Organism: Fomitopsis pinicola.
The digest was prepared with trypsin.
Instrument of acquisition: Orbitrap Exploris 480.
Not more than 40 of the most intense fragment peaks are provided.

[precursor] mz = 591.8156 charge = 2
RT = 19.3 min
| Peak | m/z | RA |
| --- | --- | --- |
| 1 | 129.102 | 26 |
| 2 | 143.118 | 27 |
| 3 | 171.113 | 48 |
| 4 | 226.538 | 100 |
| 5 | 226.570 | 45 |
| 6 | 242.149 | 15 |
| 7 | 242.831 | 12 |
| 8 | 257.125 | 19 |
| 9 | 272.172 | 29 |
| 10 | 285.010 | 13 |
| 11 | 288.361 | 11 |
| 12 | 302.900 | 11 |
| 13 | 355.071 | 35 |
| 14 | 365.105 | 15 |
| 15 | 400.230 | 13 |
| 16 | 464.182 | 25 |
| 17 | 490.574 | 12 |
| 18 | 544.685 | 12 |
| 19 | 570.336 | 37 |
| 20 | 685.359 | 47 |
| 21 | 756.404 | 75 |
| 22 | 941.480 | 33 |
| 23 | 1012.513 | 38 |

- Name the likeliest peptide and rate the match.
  {"VAAGQADGIQPR": 0.99}

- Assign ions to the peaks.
  756.404  y7
171.113  b2
685.359  y6
1012.513  y10
570.336  y5
941.480  y9
272.172  y2
143.118  a2
257.125  AGQ internal
242.149  b3
400.230  y3